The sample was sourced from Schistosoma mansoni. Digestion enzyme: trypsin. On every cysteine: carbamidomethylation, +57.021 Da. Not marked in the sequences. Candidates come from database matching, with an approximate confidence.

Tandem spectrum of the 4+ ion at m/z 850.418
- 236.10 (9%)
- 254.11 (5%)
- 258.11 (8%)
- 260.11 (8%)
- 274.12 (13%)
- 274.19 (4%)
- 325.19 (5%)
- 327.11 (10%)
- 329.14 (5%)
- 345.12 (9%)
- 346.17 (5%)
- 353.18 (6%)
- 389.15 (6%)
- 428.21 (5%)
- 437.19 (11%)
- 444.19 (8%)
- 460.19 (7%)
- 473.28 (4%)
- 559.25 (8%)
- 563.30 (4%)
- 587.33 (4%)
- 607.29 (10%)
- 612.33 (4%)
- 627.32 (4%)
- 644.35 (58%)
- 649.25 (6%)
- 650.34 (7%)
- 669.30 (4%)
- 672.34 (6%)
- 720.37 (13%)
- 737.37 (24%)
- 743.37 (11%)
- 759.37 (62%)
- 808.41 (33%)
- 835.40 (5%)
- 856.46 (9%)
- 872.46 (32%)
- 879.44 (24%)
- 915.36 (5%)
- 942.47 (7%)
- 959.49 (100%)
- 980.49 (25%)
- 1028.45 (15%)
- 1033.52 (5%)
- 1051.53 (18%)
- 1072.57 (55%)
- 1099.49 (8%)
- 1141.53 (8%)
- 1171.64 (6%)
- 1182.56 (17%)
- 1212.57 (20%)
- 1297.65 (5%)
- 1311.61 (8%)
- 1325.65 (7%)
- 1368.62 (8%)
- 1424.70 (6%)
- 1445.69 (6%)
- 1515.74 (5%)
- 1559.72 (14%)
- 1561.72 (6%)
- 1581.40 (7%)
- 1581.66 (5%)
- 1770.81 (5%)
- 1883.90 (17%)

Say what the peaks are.
258.11 GAE internal, 260.11 b3, 274.19 y2, 325.19 PNL internal, 327.11 PSC-H2O internal, 329.14 GAEA internal, 345.12 PSC internal, 389.15 b4, 444.19 PSCV internal, 460.19 b5, 473.28 y4, 559.25 b6, 587.33 y5, 627.32 y6-NH3, 644.35 y6, 669.30 PNLPSC internal, 672.34 b7, 743.37 b8, 759.37 y7, 856.46 b9, 872.46 y8, 959.49 y9, 980.49 y27^3+, 1072.57 y10, 1171.64 y11, 1515.74 y14, 1559.72 b15, 1770.81 b17, 1883.90 b18

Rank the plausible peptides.
MGAEAVLALMDADRDPNLPSCVISLDGNQAVR
Probability: 99%
Probably co-isolated: LCYVALDFEQEMATAASSSSLEK, charge 3, m/z 850.73; its peaks: 274.12 b2, 437.19 b3, 563.30 y5, 607.29 b5, 650.34 y6, 720.37 b6, 737.37 y7, 808.41 y8, 835.40 b7, 879.44 y9, 1051.53 y11, 1182.56 y12, 1311.61 y13, 1368.62 b11